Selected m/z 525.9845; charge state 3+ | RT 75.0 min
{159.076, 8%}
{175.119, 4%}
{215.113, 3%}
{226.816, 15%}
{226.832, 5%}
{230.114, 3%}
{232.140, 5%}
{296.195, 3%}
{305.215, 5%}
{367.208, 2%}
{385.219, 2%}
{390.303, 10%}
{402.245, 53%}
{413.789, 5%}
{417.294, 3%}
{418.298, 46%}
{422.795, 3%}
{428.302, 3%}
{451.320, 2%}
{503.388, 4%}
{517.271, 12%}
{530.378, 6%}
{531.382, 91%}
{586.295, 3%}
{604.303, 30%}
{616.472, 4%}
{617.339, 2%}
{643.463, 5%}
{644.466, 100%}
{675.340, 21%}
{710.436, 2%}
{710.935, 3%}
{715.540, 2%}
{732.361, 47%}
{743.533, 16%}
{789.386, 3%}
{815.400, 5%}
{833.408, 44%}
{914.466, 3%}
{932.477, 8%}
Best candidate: [TMTpro]-IILVTGASDGIGR (99%)
PTMs: a TMTpro tag on the N-terminus | Mass error: +0.0 ppm | Matched intensity: 89% | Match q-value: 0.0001 | Precursor neutral mass: 1574.932 Da
Peaks accounted for:
  159.076 internal-TG
  175.119 y1
  215.113 y2-NH3
  230.114 internal-TGA
  232.140 y2
  305.215 intact tag
  385.219 y4-NH3
  390.303 a1
  402.245 y4
  418.298 b1
  503.388 a2
  517.271 y5
  531.382 b2
  586.295 y6-H2O
  604.303 y6
  616.472 a3
  644.466 b3
  675.340 y7
  715.540 a4
  732.361 y8
  743.533 b4
  815.400 y9-H2O
  833.408 y9
  914.466 y10-H2O
  932.477 y10

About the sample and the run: The enzyme used for digestion was trypsin. Spectra were acquired on Orbitrap Fusion Lumos.